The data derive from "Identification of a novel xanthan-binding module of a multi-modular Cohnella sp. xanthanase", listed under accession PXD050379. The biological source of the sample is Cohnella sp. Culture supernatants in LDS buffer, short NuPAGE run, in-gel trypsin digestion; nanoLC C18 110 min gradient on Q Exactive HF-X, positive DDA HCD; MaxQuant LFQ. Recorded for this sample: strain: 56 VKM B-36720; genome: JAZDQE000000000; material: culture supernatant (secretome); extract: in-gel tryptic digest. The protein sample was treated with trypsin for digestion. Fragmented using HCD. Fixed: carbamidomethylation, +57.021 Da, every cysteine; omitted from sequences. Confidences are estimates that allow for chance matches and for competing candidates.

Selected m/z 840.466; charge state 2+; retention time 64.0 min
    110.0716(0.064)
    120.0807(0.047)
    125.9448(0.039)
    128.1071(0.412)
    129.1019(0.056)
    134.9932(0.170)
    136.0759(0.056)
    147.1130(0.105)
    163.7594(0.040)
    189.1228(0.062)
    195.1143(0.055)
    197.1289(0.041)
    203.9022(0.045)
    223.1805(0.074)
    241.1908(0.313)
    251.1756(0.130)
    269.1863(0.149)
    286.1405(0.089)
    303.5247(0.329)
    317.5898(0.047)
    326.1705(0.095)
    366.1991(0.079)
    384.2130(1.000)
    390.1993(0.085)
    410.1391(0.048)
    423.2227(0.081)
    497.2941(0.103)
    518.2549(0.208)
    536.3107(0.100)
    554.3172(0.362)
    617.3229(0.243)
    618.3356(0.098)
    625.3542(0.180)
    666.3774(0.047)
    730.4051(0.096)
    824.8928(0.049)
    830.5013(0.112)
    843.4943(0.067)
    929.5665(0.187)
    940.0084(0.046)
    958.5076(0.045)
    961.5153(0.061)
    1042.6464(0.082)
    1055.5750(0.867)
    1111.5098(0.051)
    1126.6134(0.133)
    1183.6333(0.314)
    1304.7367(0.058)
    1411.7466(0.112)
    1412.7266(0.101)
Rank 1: (ac)-LLDLGAPDIIVQNEK
Confidence in the match: medium, 80%
Observed mass: 1678.917 Da
Interpreted peaks:
mz,ion
128.1071,a1
129.1019,y1-H2O
147.1130,y1
241.1908,a2
251.1756,b2-H2O
269.1863,b2
286.1405,DLG internal
326.1705,PDI internal
366.1991,b3-H2O
384.2130,b3
390.1993,y3
497.2941,b4
518.2549,y4
536.3107,b5-H2O
554.3172,b5
617.3229,y5
625.3542,b6
730.4051,y6
843.4943,y7
958.5076,y8
1055.5750,y9
1126.6134,y10
1183.6333,y11
1411.7466,y13